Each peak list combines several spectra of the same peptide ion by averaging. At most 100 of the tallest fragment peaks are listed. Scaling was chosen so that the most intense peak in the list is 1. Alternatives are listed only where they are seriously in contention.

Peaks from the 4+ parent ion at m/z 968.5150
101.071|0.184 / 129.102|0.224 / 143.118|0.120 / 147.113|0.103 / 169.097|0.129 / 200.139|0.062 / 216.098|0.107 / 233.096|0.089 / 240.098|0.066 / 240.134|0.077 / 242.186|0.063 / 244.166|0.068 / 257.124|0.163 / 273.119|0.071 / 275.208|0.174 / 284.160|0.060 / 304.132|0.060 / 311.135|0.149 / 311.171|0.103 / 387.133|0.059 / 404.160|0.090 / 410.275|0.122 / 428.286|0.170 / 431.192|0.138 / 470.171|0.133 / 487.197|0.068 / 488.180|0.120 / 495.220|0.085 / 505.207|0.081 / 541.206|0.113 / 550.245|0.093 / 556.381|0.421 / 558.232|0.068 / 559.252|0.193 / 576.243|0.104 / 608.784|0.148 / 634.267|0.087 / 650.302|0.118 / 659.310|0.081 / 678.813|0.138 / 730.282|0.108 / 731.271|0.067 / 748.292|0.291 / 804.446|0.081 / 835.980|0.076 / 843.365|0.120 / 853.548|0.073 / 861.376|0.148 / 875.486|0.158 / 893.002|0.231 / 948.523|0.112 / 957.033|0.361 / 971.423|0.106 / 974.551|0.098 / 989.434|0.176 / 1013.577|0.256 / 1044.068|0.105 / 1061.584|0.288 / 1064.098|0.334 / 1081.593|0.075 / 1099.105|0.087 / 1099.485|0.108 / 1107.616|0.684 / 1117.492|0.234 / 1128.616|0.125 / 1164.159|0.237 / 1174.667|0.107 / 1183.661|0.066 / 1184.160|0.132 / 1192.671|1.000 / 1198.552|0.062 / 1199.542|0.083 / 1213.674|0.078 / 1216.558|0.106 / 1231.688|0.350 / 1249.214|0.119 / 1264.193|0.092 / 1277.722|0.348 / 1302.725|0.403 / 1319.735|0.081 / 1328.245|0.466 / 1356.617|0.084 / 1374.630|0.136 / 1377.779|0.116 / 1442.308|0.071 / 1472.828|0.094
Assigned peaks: 147.113 y1 +K, 275.208 y2 +K, 556.381 y5 +PAI, 853.548 y8 +PSI, 835.980 y15(2+), 893.002 y16(2+) +N, 957.033 y17(2+) +Q, 1013.577 y18(2+) +L, 1064.098 y19(2+) +T, 1107.616 y20(2+) +S, 1164.159 y21(2+) +L, 1192.671 y22(2+) +G, 1249.214 y23(2+) +I, 1277.722 y24(2+) +G, 1328.245 y25(2+) +T, 1377.779 y26(2+) +V, 216.098 b2 +QS, 273.119 b3 +G, 404.160 b4 +M, 505.207 b5 +T, 576.243 b6 +A, 748.292 b8 +GD, 861.376 b9 +L, 989.434 b10 +Q, 1117.492 b11 +Q, 1216.558 b12 +V, 1374.630 b14 +TG, 129.102 y1-H2O, 948.523 y17-NH3(2+), 1099.105 y20-NH3(2+), 1183.661 y22-H2O(2+), 1184.160 y22-NH3(2+), 1319.735 y25-NH3(2+), 387.133 b4-NH3, 487.197 b5-H2O, 488.180 b5-NH3, 558.232 b6-H2O, 730.282 b8-H2O, 731.271 b8-NH3, 843.365 b9-H2O, 971.423 b10-H2O, 1099.485 b11-H2O, 1198.552 b12-H2O, 1199.542 b12-NH3, 1356.617 b14-H2O, 101.071 a1, 169.097 int PA, 233.096 int MT, 242.186 int IK, 257.124 int QQ, 304.132 int MTA, 410.275 int PAIK
Putative peptide: QSGMTAGDLQQVTGIGLSTLQNYEAGLRQPSIPAIKK
How sure: 0.99
Mods: none; Chemical formula: C167H280N48O55S; Calculated monoisotopic mass: 3870.0309 Da; Bond coverage: 24 of 36

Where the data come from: The analysed material came from Escherichia coli. Frag. method: HCD.